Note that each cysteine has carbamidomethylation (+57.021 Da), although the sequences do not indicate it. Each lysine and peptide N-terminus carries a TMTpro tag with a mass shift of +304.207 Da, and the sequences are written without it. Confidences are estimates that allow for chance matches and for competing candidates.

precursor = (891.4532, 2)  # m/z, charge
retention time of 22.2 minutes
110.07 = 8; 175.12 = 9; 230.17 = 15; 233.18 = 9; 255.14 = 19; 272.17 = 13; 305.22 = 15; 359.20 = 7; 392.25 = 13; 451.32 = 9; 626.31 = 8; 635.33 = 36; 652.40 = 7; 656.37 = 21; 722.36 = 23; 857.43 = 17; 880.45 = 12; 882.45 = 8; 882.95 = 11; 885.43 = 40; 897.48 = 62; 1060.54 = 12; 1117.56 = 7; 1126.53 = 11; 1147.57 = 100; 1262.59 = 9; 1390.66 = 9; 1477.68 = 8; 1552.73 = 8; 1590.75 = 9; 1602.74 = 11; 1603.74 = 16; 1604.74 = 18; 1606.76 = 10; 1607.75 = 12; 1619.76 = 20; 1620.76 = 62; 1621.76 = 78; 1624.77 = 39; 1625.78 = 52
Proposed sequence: SQDSYPGSPSLSPR
Probability correct: 0.99
Other contenders: none in contention
Modifications: only the fixed ones
Elemental formula: C70[13C]7H121N19[15N]2O27
Calculated monoisotopic mass: 1780.8916 Da
Explained intensity: 53%
Backbone bonds with an ion: 9 of 13
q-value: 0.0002
Protein match: Ran-binding protein 10 (RANBP10, Q6VN20)
Observed mass: 1780.892 Da
Residues whose order the peaks leave open: P6-S8, P9-L11
What each peak is:
- 175.12: y1
- 272.17: y2
- 359.20: y3
- 656.37: y6
- 897.48: y9
- 1060.54: y10
- 1147.57: y11
- 1262.59: y12
- 1390.66: y13
- 392.25: b1
- 635.33: b3
- 722.36: b4
- 885.43: b5
- 1126.53: b8
- 255.14: y2-NH3
- 880.45: y9-NH3
- 1590.75: b13-NH3
- 857.43: a5
- 882.45: precursor-H2O++
- 882.95: precursor-NH3++
- 305.22: whole tag

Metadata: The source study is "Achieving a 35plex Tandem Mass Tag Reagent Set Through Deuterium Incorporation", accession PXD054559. The specimen is from Homo sapiens. The sample: material: cells. Proteins were digested with trypsin. How were the ions fragmented? By HCD.